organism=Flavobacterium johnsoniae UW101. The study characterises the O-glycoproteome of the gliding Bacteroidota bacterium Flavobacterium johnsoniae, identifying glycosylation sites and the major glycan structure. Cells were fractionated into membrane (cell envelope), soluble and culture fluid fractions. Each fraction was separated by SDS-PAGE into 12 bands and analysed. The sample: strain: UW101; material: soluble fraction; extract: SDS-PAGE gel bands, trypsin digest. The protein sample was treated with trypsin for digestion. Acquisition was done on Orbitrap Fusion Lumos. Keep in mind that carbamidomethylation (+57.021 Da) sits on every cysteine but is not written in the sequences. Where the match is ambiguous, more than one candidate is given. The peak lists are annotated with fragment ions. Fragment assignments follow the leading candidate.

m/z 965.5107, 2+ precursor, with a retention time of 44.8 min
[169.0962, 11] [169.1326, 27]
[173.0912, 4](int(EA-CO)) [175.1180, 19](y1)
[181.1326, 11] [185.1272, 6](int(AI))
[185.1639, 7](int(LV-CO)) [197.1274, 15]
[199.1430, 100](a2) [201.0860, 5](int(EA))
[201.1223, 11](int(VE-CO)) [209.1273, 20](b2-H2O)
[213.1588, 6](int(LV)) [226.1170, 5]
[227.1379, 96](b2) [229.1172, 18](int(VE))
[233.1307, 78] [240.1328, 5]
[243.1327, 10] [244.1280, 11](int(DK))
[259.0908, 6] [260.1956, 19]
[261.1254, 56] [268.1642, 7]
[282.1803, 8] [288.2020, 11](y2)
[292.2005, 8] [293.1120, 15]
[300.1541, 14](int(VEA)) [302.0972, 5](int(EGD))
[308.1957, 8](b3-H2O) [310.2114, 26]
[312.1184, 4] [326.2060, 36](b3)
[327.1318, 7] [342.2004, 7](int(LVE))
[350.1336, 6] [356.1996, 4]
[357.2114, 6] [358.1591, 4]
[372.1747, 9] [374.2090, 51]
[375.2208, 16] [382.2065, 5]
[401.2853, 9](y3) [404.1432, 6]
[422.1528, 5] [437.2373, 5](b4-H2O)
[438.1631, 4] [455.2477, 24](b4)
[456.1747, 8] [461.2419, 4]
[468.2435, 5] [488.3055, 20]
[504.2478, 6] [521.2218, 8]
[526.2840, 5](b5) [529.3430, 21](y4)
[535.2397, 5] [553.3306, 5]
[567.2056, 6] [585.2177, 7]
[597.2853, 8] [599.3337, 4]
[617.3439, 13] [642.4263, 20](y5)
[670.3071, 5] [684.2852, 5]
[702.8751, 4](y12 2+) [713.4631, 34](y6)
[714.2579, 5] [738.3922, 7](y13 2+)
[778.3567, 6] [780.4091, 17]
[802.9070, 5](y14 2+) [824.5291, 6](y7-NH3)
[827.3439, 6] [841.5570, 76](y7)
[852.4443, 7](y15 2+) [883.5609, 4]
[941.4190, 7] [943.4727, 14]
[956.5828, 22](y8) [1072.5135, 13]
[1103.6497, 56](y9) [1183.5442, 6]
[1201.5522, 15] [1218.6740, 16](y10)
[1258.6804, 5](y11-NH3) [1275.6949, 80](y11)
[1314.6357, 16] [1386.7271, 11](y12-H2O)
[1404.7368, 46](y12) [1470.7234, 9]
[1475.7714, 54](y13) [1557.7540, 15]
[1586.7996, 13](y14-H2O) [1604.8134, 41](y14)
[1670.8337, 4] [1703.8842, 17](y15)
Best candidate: [Acetyl]-ALVEAEGDFDKAIQILR
Reliability: 0.85
Modified residues: acetylation on the N-terminus
Formula: C86H140N22O28
Monoisotopic mass: 1929.0207 Da
Share of listed intensity explained: 59%
Backbone bonds with an ion: 15 of 16
Source protein: Elongation factor Ts (tsf, A5FJI4)
Protein positions: 26-42
Taxon: Flavobacterium johnsoniae
Precursor neutral mass: 1929.007 Da